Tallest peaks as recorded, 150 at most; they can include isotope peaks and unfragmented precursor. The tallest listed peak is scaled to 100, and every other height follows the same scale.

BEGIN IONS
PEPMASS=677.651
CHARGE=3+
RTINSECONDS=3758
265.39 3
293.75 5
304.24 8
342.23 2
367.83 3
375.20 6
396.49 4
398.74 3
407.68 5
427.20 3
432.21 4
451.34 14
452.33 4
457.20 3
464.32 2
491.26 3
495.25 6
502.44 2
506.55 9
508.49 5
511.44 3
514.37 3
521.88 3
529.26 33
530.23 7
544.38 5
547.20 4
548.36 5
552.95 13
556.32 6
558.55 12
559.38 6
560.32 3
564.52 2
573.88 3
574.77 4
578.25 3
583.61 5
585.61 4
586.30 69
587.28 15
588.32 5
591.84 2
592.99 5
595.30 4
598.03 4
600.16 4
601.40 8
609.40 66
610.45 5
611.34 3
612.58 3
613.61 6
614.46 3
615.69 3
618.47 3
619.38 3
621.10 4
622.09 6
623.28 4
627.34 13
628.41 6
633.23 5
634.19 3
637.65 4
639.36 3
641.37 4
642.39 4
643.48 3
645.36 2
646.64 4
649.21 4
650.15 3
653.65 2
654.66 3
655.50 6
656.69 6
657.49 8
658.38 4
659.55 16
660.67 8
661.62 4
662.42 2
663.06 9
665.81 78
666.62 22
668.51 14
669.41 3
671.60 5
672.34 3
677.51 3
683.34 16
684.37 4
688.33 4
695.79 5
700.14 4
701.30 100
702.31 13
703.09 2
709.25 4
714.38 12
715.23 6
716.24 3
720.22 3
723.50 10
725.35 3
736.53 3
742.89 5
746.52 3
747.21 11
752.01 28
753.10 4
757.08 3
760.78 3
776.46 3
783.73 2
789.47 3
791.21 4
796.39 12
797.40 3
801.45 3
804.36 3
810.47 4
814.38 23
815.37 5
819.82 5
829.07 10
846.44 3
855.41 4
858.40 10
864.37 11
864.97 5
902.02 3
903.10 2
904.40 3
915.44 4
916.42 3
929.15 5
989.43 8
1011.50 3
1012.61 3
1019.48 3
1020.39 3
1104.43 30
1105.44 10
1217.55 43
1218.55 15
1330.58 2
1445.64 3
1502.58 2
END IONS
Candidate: IPSEEASQM(+15.99)DLLDGPGAER (99%)
PTMs: oxidation on M9
Bond coverage: 14 of 18
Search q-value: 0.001
Taxon: Homo sapiens
Precursor neutral mass: 2029.931 Da
Order taken from the database: I1-E4, E18-R19
Peak identities:
* 304.24 = y2
* 375.20 = y3
* 432.21 = y4
* 529.26 = y5
* 586.30 = y6
* 701.30 = y7
* 814.38 = y8
* 595.30 = y11^2
* 659.55 = y12^2
* 427.20 = b4
* 556.32 = b5
* 627.34 = b6
* 989.43 = b9
* 1104.43 = b10
* 552.95 = b10^2
* 1217.55 = b11
* 609.40 = b11^2
* 1330.58 = b12
* 665.81 = b12^2
* 1445.64 = b13
* 723.50 = b13^2
* 1502.58 = b14
* 752.01 = b14^2
* 829.07 = b16^2
* 864.37 = b17^2
* 683.34 = y7-H2O
* 796.39 = y8-H2O
* 858.40 = y16-H2O^2
* 714.38 = b7 or b13-H2O^2
* 530.23 = y5 iso1
* 587.28 = y6 iso1
* 628.41 = b6 iso1
* 702.31 = y7 iso1
* 815.37 = y8 iso1
* 1105.44 = b10 iso1
* 1218.55 = b11 iso1

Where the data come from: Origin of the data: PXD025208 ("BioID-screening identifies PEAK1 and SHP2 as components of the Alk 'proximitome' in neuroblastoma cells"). The sample was taken from Homo sapiens. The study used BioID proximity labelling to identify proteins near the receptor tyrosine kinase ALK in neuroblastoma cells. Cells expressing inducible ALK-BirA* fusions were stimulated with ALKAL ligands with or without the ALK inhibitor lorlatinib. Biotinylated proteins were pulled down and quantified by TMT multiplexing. Streptavidin pull-down of biotinylated proteins, on-bead LysC/trypsin digestion, TMTpro 16-plex labelling, high-pH reversed-phase fractionation into 5 fractions; nanoLC C18 on Orbitrap Fusion Lumos, SPS-MS3 reporter quantitation. Sample details: strain: neuroblastoma cell line expressing inducible ALK-BirA*; material: cells; extract: streptavidin pull-down of biotinylated proteins. The proteins had been digested by trypsin. Fragmentation was carried out by CID, with Orbitrap Fusion Lumos as the instrument. Fragments were measured at unit resolution, so match them within 0.5 m/z.